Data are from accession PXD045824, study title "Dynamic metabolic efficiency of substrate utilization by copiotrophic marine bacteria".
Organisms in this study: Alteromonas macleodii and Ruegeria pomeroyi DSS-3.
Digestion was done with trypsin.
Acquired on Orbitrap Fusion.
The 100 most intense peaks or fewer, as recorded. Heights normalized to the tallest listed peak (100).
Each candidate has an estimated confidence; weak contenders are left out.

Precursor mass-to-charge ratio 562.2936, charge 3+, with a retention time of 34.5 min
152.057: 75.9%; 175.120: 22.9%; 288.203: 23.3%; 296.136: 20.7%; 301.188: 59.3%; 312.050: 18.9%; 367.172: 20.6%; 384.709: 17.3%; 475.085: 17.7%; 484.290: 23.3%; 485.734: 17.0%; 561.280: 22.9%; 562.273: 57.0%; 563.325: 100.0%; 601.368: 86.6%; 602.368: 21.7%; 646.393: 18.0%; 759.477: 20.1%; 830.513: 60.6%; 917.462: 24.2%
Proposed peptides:
  M(+15.99)KLHELSDNPGATKK: 0.60
Measured neutral mass: 1683.859 Da
Fragment matches: 601.37 is y6 | 301.19 is y6²⁺ | 917.46 is y9 | 384.71 is b6²⁺ | 485.73 is b8²⁺ | 602.37 is y6 M+1